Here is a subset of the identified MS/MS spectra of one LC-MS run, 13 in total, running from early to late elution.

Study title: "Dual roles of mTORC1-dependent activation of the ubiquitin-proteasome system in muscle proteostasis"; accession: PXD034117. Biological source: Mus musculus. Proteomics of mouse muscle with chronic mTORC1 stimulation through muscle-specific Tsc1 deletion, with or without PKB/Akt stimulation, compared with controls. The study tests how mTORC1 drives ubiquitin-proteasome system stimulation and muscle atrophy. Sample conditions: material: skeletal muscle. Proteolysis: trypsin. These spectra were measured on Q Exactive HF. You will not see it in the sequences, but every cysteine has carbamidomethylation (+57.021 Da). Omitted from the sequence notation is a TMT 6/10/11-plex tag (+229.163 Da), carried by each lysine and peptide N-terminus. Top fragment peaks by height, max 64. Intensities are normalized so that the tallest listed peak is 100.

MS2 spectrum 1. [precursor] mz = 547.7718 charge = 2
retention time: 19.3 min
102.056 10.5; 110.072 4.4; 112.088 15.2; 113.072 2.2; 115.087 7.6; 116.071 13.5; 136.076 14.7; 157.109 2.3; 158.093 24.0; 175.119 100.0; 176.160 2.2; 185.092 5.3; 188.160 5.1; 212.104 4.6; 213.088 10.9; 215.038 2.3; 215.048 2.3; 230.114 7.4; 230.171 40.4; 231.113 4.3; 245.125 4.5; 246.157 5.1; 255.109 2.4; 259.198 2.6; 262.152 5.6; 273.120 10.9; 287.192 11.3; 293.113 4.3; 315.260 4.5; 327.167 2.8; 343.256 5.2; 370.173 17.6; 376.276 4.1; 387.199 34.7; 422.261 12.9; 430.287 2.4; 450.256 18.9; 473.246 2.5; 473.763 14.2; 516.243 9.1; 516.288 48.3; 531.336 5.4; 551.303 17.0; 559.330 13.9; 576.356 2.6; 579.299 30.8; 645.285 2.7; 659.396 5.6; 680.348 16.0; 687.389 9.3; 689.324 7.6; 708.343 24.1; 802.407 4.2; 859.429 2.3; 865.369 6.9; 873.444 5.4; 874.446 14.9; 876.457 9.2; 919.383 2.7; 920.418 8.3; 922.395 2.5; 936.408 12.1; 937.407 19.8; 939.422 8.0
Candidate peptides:
1) GYEEPDR	0.99
Fragment annotation: y1 175.12; intact tag 230.17; y3 387.20; b3 579.30; b4 708.34; y1-NH3 158.09; b2 450.26; y3-NH3 370.17; a3 551.30; a4 680.35; R-NH3 immonium 112.09; Y immonium 136.08; a2 422.26; b1 287.19; internal PD 213.09; y2-NH3 273.12; E immonium 102.06; y4 516.24; b6 920.42; internal PD-CO 185.09; internal YE 293.11; y5 645.29; a1 259.20; y1-H2O 157.11

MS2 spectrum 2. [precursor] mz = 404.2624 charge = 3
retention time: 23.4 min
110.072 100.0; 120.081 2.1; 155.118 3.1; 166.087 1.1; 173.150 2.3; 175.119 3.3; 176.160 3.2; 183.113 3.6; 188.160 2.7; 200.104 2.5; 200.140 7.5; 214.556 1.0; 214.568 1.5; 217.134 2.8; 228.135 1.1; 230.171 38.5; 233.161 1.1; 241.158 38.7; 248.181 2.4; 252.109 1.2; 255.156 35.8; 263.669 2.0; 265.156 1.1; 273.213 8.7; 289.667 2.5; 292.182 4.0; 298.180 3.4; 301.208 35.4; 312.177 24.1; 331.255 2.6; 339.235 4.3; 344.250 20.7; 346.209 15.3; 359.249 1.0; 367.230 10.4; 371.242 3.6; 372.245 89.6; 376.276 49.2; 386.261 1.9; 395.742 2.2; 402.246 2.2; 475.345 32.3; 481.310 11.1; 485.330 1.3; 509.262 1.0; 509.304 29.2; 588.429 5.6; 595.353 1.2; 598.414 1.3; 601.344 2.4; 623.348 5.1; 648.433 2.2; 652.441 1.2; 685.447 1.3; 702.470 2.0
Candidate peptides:
1) AAHNLVK	0.99
Fragment annotation: H immonium 110.07; b2 372.25; y1 376.28; intact tag 230.17; b3(2+) 255.16; b1 301.21; y2 475.35; b3 509.30; b4(2+) 312.18; a2 344.25; a3 481.31; a1 273.21; internal NL-CO 200.14; y3 588.43; b4 623.35; y4 702.47; y4-NH3 685.45; a4 595.35; internal HN 252.11; internal NL 228.14; y1-NH3 359.25

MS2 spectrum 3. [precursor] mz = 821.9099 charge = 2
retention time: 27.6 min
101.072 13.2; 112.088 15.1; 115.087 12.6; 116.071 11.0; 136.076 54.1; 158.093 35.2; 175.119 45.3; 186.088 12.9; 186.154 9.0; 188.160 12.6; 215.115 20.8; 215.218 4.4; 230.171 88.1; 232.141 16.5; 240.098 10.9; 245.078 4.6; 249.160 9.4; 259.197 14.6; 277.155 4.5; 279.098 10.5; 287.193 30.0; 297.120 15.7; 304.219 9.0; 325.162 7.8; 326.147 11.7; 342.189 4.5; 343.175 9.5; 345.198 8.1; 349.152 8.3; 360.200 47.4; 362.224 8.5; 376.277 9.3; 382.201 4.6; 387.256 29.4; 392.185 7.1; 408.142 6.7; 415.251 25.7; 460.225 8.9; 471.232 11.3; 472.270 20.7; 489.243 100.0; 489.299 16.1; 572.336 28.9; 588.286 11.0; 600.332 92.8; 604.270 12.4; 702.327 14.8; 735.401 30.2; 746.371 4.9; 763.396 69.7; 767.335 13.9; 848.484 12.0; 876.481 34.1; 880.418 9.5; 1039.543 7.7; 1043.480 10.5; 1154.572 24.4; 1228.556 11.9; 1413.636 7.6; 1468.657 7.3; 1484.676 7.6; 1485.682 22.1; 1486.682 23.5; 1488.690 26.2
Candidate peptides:
1) GQGQYLYDEQGR	0.99
Fragment annotation: y4 489.24; b4 600.33; intact tag 230.17; b5 763.40; Y immonium 136.08; y3 360.20; y1 175.12; y1-NH3 158.09; b6 876.48; a5 735.40; b1 287.19; a2 387.26; a4 572.34; b2 415.25; b8 1154.57; y2-NH3 215.12; b3 472.27; y2 232.14; R-NH3 immonium 112.09; a1 259.20; y6 767.34; Q immonium 101.07; internal QG 186.09; y5 604.27; a6 848.48; y10 1228.56; y4-H2O 471.23; y8 1043.48; internal YD 279.10; y3-NH3 343.18; y7 880.42; internal YL-CO 249.16; internal GQY 349.15; b7 1039.54; internal LYD 392.19; internal YDE 408.14; b5-NH3 746.37; internal DE 245.08; y3-H2O 342.19; internal YL 277.16

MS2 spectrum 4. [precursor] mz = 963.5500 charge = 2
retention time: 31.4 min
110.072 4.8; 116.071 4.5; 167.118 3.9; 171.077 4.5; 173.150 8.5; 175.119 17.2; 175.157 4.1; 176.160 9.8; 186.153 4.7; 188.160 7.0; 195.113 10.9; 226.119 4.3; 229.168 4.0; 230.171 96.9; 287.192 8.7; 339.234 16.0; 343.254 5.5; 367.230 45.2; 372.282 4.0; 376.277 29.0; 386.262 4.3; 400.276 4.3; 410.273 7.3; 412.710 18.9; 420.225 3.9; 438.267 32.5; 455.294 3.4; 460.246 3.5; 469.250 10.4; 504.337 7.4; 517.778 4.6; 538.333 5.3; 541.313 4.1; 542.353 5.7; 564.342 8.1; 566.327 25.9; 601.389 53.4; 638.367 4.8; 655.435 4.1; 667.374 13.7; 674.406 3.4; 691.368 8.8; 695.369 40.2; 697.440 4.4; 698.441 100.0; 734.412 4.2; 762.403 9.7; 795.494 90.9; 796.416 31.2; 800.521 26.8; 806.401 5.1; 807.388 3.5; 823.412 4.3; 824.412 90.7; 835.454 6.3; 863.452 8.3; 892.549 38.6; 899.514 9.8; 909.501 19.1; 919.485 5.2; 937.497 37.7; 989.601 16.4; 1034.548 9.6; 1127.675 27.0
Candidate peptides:
1) HAQEELPPPPPQK	0.99
Fragment annotation: y4 698.44; intact tag 230.17; y5 795.49; b5 824.41; y3 601.39; b1 367.23; b4 695.37; y6 892.55; b6 937.50; b2 438.27; a5 796.42; y1 376.28; b3 566.33; a6 909.50; y7 989.60; a1 339.23; a4 667.37; internal PP 195.11; b6(2+) 469.25; b7 1034.55; y2 504.34; a2 410.27; a3 538.33; b6-H2O 919.49; b5-H2O 806.40; H immonium 110.07; b7(2+) 517.78; internal PQ 226.12; internal PPPQ 420.23; internal PP-CO 167.12; b6-H2O(2+) 460.25; b5-NH3 807.39

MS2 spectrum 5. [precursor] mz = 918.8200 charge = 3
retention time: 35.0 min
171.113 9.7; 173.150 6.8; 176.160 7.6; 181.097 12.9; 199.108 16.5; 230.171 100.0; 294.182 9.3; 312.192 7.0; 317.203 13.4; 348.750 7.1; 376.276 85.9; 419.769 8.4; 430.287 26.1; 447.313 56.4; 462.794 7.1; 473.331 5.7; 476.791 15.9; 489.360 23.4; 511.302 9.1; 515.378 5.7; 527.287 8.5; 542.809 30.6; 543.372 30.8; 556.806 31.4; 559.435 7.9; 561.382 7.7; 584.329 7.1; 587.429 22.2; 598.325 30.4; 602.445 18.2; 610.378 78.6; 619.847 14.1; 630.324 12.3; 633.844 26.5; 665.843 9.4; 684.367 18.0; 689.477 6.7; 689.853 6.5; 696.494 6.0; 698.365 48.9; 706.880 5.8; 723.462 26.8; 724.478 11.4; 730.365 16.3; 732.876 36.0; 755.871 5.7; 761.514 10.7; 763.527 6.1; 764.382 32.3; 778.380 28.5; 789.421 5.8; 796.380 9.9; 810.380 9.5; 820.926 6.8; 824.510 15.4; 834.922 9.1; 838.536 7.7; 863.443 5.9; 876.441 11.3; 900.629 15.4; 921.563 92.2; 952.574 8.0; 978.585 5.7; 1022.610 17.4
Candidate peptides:
1) KHNNCM[+15.9949]AECLTPTIYAK	0.99
Fragment annotation: intact tag 230.17; y6 921.56; y1 376.28; y3 610.38; y2 447.31; b5(2+) 556.81; y4 723.46; y2-NH3 430.29; b1 587.43; y7 1022.61; internal TP 199.11; b8(2+) 730.37; b4(2+) 476.79; y5 824.51; internal TP-H2O 181.10; b6(2+) 630.32; internal TP-CO 171.11; b9(2+) 810.38; b7(2+) 665.84; internal LTP-H2O 294.18; b3(2+) 419.77; b4 952.57; a1 559.44; b3 838.54; internal LTP 312.19; a2 696.49

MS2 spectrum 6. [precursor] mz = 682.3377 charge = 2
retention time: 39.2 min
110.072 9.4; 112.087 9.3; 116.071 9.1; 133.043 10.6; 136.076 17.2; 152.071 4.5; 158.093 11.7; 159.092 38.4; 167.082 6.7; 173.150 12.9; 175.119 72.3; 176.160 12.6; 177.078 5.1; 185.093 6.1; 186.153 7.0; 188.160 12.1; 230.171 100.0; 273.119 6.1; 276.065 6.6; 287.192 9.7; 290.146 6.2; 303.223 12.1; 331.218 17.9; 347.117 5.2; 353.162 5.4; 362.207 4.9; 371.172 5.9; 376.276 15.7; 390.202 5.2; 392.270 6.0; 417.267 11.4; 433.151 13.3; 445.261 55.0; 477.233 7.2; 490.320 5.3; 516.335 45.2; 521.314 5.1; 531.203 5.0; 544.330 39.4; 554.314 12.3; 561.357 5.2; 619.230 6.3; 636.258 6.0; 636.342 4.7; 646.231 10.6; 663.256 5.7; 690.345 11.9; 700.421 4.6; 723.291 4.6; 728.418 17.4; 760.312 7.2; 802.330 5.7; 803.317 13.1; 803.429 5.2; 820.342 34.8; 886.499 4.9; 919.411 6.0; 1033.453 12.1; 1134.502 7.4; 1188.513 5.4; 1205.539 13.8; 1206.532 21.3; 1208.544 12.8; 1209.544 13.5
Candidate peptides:
1) TNVPSWCDR	0.99
Fragment annotation: intact tag 230.17; y1 175.12; b2 445.26; a3 516.34; b3 544.33; W immonium 159.09; y6 820.34; b1 331.22; b5 728.42; y3-NH3 433.15; y6-NH3 803.32; a1 303.22; y8 1033.45; y1-NH3 158.09; a2 417.27; C(cam) immonium 133.04; internal PSWCD 646.23; R-NH3 immonium 112.09; internal PS-H2O 167.08; internal CD 276.07; y4-NH3 619.23; y2 290.15; internal PS 185.09; y2-NH3 273.12; y4 636.26; y7 919.41; internal PSW 371.17; y6-H2O 802.33; internal PSW-H2O 353.16; internal WC 347.12; internal PSWC 531.20; y5 723.29; a5 700.42

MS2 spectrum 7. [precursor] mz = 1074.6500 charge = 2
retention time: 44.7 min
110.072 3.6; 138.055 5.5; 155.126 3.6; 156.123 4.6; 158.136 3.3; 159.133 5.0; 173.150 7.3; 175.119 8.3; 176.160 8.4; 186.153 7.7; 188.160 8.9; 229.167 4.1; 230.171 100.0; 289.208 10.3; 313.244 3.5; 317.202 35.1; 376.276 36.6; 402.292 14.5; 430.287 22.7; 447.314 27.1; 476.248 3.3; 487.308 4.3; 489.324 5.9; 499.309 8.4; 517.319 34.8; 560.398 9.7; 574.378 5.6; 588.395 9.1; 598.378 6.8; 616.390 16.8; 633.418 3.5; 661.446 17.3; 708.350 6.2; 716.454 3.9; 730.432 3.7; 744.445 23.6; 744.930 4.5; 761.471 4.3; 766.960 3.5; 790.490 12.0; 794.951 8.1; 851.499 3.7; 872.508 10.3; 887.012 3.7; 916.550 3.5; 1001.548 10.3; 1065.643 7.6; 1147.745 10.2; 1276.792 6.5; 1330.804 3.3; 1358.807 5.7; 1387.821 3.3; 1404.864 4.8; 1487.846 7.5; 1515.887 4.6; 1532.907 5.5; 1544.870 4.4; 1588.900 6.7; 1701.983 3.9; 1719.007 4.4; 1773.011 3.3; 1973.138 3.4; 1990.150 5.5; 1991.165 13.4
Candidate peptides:
1) SISVQQEKETIAK	0.99
Fragment annotation: intact tag 230.17; y1 376.28; b1 317.20; b3 517.32; y2 447.31; b5 744.45; b2 430.29; y4 661.45; b4 616.39; a2 402.29; y5 790.49; a1 289.21; b6 872.51; b7 1001.55; y6 1147.75; y3 560.40; a4 588.40; b3-H2O 499.31; b10(2+) 794.95; prec-H2O(2+) 1065.64; b9 1487.85; b4-H2O 598.38; b10 1588.90; y7 1276.79; a3 489.32; b8 1358.81; y6(2+) 574.38; y9 1532.91; y9-NH3 1515.89; y11 1719.01; internal EK 487.31; b11 1701.98; a5 716.45; b11(2+) 851.50; b12(2+) 887.01; y12(2+) 916.55; y9(2+) 766.96; a8 1330.80; y8-NH3 1387.82; b12 1773.01

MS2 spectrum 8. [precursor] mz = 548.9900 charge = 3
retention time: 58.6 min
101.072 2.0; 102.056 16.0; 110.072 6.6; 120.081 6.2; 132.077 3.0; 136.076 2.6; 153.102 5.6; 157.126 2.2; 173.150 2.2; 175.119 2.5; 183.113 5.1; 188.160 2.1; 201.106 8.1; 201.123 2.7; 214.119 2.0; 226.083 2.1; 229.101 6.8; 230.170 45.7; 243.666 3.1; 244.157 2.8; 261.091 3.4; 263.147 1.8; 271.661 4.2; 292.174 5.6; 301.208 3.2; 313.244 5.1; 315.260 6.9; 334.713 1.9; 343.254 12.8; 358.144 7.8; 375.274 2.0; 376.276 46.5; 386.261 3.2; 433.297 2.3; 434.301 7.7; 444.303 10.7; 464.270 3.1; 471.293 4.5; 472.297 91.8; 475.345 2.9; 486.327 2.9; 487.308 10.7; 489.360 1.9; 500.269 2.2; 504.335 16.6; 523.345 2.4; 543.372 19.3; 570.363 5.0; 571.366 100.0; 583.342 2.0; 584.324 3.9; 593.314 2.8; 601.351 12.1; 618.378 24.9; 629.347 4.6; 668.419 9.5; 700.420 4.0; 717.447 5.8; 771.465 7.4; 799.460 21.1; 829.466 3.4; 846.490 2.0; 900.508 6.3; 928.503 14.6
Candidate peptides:
1) LEVPMEVNQK	0.90
Fragment annotation: b3 571.37; b2 472.30; y1 376.28; intact tag 230.17; y3 618.38; b5 799.46; a3 543.37; y2 504.34; E immonium 102.06; b6 928.50; b1 343.25; y3-NH3 601.35; a2 444.30; y2-NH3 487.31; b4 668.42; internal PM-CO 201.11; internal PME 358.14; a5 771.47; a1 315.26; internal PM 229.10; a6 900.51; y4 717.45; y4-NH3 700.42; y5-NH3 829.47; internal ME 261.09; y2-H2O 486.33; y2-NH3(2+) 244.16; Q immonium 101.07; internal VN 214.12; y5 846.49

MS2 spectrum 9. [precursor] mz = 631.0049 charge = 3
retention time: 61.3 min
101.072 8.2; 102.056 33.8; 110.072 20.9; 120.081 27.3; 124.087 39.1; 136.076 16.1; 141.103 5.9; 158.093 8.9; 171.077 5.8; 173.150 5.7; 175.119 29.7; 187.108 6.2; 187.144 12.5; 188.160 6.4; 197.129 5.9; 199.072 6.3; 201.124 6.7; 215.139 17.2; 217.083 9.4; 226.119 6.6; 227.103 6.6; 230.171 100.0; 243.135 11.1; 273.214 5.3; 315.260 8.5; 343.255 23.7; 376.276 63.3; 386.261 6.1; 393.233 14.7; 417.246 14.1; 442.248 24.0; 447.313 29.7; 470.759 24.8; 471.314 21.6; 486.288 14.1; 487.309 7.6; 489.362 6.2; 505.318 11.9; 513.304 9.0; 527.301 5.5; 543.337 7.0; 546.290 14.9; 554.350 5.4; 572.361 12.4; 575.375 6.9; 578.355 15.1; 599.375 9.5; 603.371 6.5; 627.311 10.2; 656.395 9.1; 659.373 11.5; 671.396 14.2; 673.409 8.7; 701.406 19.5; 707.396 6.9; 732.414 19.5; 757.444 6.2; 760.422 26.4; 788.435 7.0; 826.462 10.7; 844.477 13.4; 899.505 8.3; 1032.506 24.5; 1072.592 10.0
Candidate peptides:
1) LQTESEDVTLELER	0.99
Fragment annotation: intact tag 230.17; E immonium 102.06; y1 175.12; y6 760.42; b7 1032.51; b1 343.26; b2 471.31; b4 701.41; y4 546.29; y3 417.25; b3 572.36; y5 659.37; y1-NH3 158.09; a4 673.41; a1 315.26; Q immonium 101.07; b5 788.44; b3-H2O 554.35

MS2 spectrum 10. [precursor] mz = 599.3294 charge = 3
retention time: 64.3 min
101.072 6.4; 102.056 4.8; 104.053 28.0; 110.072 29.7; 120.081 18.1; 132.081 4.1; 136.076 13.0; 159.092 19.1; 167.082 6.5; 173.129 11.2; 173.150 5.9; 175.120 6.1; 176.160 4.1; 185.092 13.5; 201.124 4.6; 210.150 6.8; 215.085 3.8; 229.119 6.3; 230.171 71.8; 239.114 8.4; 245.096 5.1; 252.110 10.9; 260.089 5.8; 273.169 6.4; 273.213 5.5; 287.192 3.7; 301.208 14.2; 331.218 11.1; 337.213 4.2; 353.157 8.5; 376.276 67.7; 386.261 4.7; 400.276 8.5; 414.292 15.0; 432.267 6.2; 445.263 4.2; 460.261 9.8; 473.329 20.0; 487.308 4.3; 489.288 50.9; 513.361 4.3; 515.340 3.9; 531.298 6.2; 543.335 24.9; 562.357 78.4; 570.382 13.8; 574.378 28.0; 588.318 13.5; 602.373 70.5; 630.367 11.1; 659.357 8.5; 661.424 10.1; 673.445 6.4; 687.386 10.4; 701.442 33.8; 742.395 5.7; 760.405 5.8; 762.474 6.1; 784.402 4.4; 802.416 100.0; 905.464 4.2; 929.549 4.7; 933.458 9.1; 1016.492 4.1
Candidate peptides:
1) ALESGDMTTVWK	0.99
Fragment annotation: b6 802.42; y2 562.36; intact tag 230.17; a4 602.37; y1 376.28; M immonium 104.05; b3 543.34; W immonium 159.09; b2 414.29; b1 301.21; internal TV-CO 173.13; y3(2+) 331.22; b4 630.37; b5 687.39; y3 661.42; b7 933.46; y2-NH3(2+) 273.17; y5(2+) 432.27; y4 762.47; internal SGD 260.09; a1 273.21; E immonium 102.06; internal TV 201.12; b6-H2O 784.40; a7 905.46; b8-H2O 1016.49; a3 515.34

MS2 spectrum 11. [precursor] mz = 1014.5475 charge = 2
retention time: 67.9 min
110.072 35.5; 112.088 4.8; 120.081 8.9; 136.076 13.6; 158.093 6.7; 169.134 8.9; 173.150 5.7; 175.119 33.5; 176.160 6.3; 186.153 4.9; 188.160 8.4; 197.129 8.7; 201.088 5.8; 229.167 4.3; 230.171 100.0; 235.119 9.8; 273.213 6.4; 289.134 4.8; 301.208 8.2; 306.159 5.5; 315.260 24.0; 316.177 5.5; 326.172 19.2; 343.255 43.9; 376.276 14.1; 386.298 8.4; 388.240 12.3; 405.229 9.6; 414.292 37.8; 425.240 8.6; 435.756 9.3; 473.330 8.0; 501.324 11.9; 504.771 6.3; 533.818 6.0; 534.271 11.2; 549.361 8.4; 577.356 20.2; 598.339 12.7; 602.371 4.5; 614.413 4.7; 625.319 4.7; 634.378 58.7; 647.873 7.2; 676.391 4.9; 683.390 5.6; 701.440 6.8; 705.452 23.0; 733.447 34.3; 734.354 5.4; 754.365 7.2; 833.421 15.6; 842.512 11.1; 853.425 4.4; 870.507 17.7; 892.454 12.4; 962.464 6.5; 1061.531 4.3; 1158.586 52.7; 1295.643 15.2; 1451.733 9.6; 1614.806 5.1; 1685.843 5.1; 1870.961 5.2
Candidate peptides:
1) LAYGVHPVEVAEEVMR	0.99
Fragment annotation: intact tag 230.17; b4 634.38; y10 1158.59; b1 343.26; b2 414.29; H immonium 110.07; b5 733.45; y1 175.12; a1 315.26; a5 705.45; b3 577.36; internal PVE 326.17; b6 870.51; y7 833.42; y11 1295.64; Y immonium 136.08; b9(2+) 598.34; y4 534.27; a6 842.51; internal HP 235.12; y13 1451.73; y3 405.23; internal PV-CO 169.13; internal PV 197.13; internal PVEV 425.24; a2 386.30; a3 549.36; b10(2+) 647.87; y1-NH3 158.09; y8 962.46; b8(2+) 533.82; internal AE 201.09; b11(2+) 683.39; y2 306.16; y6 734.35; y15 1685.84; y14 1614.81; R-NH3 immonium 112.09; y2-NH3 289.13; internal PVEVAE 625.32; y9 1061.53

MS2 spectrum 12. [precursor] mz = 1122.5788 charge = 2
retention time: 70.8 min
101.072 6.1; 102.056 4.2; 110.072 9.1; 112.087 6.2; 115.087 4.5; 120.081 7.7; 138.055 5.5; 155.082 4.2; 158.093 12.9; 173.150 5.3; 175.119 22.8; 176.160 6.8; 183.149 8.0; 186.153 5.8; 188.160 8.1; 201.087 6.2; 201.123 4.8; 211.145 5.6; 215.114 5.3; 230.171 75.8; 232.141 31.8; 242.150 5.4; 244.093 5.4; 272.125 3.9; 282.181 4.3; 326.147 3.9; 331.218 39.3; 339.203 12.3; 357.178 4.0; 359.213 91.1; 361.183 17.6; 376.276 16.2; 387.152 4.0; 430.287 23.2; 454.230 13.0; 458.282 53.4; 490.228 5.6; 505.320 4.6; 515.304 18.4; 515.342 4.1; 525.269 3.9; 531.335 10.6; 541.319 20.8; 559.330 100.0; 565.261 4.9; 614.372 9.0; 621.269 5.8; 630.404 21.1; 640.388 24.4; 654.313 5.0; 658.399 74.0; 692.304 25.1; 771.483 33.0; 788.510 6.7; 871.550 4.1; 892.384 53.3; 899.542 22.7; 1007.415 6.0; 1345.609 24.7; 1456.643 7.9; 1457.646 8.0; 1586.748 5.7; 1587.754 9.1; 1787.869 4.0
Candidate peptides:
1) EVTVIQPLQDAEAMEEGR	0.99
Fragment annotation: b3 559.33; b1 359.21; intact tag 230.17; b4 658.40; b2 458.28; y8 892.38; a1 331.22; b5 771.48; y2 232.14; y6 692.30; y12 1345.61; b4-H2O 640.39; a2 430.29; y1 175.12; b6 899.54; a4 630.40; b3-H2O 541.32; y3 361.18; internal PLQD 454.23; y1-NH3 158.09; internal IQP 339.20; a3 531.34; y14 iso1 1587.75; y13-NH3 iso1 1457.65; internal PL-CO 183.15; y13-NH3 1456.64; internal AE 201.09; R-NH3 immonium 112.09; Q immonium 101.07; y9 1007.42; y5 621.27; y14 1586.75; y4 490.23; internal PL 211.15; internal QD 244.09; internal IQ 242.15; y2-NH3 215.11; internal PLQDAE 654.31; internal VT 201.12; E immonium 102.06; a6 871.55; internal LQD 357.18; internal DAEA 387.15; internal AEA 272.13; internal PLQDA 525.27

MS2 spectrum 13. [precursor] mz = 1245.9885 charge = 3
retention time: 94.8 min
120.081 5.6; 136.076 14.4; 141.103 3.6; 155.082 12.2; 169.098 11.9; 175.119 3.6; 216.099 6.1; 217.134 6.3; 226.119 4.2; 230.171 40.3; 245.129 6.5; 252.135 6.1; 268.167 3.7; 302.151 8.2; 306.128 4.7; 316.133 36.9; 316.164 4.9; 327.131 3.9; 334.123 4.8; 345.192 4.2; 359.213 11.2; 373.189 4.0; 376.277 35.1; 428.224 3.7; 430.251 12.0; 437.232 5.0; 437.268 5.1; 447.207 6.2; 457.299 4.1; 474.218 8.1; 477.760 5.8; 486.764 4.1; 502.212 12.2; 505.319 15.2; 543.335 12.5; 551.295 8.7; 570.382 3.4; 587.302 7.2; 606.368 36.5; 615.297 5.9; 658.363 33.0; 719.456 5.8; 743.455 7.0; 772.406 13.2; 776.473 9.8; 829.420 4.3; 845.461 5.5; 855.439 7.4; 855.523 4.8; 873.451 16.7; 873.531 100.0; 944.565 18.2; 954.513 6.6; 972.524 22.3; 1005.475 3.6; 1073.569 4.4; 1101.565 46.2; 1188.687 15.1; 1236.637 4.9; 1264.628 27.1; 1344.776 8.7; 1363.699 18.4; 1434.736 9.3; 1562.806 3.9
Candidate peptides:
1) EALDNTVEYVAQNTPAM[+15.9949]WLVGPFAPGITEK	0.99
Fragment annotation: y6 873.53; b8 1101.57; intact tag 230.17; internal PAM[+15.9949] 316.13; y3 606.37; y1 376.28; b4 658.36; b9 1264.63; b7 972.52; b10 1363.70; y7 944.57; b6 873.45; y2 505.32; y9 1188.69; Y immonium 136.08; b5 772.41; b3 543.34; internal PAM[+15.9949]W 502.21; internal GP 155.08; b2 430.25; internal PA 169.10; b1 359.21; y5 776.47; b11 1434.74; y11 1344.78; internal GPF 302.15; b6-H2O 855.44; b7-H2O 954.51; internal PF 245.13; internal PF-CO 217.13; internal M[+15.9949]WL 447.21; internal NT 216.10; internal PAM[+15.9949]WL 615.30; y4 719.46; F immonium 120.08; a6 845.46; y6(2+) 437.27; a9 1236.64; internal PFA 316.16; y6-H2O 855.52; internal M[+15.9949]W 334.12; internal M[+15.9949]W-CO 306.13; a8 1073.57; internal APG 226.12; internal GPFA 373.19; b12 1562.81; internal PGI 268.17; internal PA-CO 141.10